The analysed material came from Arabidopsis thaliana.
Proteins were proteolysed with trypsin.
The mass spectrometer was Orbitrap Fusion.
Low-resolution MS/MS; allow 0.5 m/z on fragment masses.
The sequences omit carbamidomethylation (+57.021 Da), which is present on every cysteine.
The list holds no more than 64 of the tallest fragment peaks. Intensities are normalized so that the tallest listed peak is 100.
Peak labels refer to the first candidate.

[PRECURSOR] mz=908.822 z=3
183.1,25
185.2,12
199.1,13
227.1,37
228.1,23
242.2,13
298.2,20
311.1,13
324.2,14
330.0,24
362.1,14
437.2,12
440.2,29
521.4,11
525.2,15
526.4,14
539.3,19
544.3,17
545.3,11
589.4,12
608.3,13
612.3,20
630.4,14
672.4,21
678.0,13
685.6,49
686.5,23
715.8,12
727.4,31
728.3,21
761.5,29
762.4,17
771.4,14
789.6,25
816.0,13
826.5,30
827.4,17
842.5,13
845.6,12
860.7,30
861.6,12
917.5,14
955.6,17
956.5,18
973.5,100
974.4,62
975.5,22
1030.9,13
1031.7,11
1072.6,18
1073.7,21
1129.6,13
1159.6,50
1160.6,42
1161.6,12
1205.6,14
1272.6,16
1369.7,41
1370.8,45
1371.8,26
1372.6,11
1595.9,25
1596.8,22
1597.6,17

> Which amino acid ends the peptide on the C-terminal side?
Lysine, symbol K.

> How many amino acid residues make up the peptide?
Its length is 26 residues.

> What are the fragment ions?
- 362.1: y4
- 525.2: y5
- 612.3: y6
- 727.4: y7
- 826.5: y8
- 973.5: y9
- 1072.6: y10
- 1159.6: y11
- 1272.6: y12
- 1369.7: y13
- 685.6: y13 2+
- 1595.9: y15
- 440.2: b4
- 539.3: b5
- 789.6: b7
- 860.7: b8
- 1129.6: b11
- 521.4: b5-H2O
- 771.4: b7-H2O
- 842.5: b8-H2O
- 185.2: a2
- 761.5: a7
- 955.6: y9-H2O or b9-H2O
- 956.5: y9-NH3 or b9-NH3
- 827.4: y8 iso1
- 861.6: b8 iso1
- 974.4: y9 iso1
- 1160.6: y11 iso1
- 1596.8: y15 iso1

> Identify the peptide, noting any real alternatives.
VIVQVSYAIGVPEPLSVFVDSYGTGK
Match probability: 99%
Lower-ranked matches: none

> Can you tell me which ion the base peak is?
That's y9 at m/z 973.5, in other words the last 9 residues (FVDSYGTGK), charge 1+.

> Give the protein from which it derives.
S-adenosylmethionine synthase 4 (METK4, Q9LUT2), residues 302 to 327.